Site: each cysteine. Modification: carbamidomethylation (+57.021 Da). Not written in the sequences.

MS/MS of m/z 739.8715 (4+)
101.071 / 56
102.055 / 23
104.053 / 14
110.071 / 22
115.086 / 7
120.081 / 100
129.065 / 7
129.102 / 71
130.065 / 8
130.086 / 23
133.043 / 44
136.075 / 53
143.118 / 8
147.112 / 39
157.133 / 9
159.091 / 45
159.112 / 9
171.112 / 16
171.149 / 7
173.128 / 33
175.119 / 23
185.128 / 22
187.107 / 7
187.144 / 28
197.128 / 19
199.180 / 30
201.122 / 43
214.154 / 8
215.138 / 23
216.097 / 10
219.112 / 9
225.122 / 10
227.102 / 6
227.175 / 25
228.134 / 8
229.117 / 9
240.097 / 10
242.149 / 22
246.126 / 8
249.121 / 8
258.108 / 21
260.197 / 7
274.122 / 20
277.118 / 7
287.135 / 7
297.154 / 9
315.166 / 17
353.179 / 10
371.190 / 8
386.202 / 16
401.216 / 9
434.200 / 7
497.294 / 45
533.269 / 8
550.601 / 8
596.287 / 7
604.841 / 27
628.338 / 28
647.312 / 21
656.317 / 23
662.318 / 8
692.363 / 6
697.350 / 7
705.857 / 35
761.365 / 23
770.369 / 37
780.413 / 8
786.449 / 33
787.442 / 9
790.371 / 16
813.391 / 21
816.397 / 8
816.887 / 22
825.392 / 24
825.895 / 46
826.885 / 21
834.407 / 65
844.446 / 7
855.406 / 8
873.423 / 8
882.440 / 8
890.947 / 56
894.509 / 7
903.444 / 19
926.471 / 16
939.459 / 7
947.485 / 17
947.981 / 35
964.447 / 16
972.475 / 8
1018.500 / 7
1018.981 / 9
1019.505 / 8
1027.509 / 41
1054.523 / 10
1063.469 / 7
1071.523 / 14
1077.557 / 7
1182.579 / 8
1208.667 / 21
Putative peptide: VSQAFEQLCLLQEVQ(deam)QQLNSDHRGK
Posterior probability: 70%
Alternatives: VSQAFEQLCLLQEVQQ(deam)QLNSDHRGK [25%]; VSQAFEQLCLLQEVQQQ(deam)LNSDHRGK [5%]
Same sequence; the site is what is uncertain.
From protein: Tektin-2 (TEKT2, Q9UIF3)
Location: 155-179
Explained peaks (first sequence):
m/z 101.071: imm Q
m/z 102.055: imm E
m/z 110.071: imm H
m/z 120.081: imm F
m/z 129.102: y1-H2O
m/z 130.086: y1-NH3
m/z 133.043: imm C(cam)
m/z 147.112: y1
m/z 159.112: a2
m/z 187.107: b2
m/z 199.180: LL-CO internal
m/z 201.122: EV-CO internal
m/z 214.154: QL-CO internal
m/z 216.097: SQ internal
m/z 219.112: AF internal
m/z 227.175: LL internal
m/z 228.134: LN internal
m/z 229.117: EV internal
m/z 240.097: EQ-H2O internal
m/z 242.149: QL internal
m/z 246.126: LC-CO internal
m/z 249.121: FE-CO internal
m/z 258.108: EQ internal
m/z 274.122: LC internal
m/z 277.118: FE internal
m/z 287.135: SQA internal
m/z 297.154: b3-H2O
m/z 315.166: b3
m/z 353.179: EQL-H2O internal
m/z 371.190: EQL internal
m/z 386.202: b4
m/z 434.200: SQAF internal
m/z 497.294: y4
m/z 533.269: b5
m/z 647.312: y11-H2O²⁺
m/z 656.317: y11²⁺
m/z 662.318: b6
m/z 697.350: y12-NH3²⁺
m/z 705.857: y12²⁺
m/z 761.365: y13-H2O²⁺
m/z 770.369: y13²⁺
m/z 790.371: b7
m/z 813.391: y7
m/z 825.392: y14-H2O²⁺
m/z 825.895: y14-NH3²⁺
m/z 834.407: y14²⁺
m/z 882.440: y15-NH3²⁺
m/z 890.947: y15²⁺
m/z 903.444: b8
m/z 926.471: y8
m/z 947.485: y16²⁺
m/z 947.981: y16²⁺ M+1
m/z 1018.500: y17-H2O²⁺
m/z 1018.981: y17-NH3²⁺
m/z 1027.509: y17²⁺
m/z 1054.523: y9
m/z 1063.469: b9
m/z 1182.579: y10

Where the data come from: The sample derives from Homo sapiens. Experimental condition: material: ejaculated spermatozoa. Protease: trypsin. Acquired with HCD fragmentation.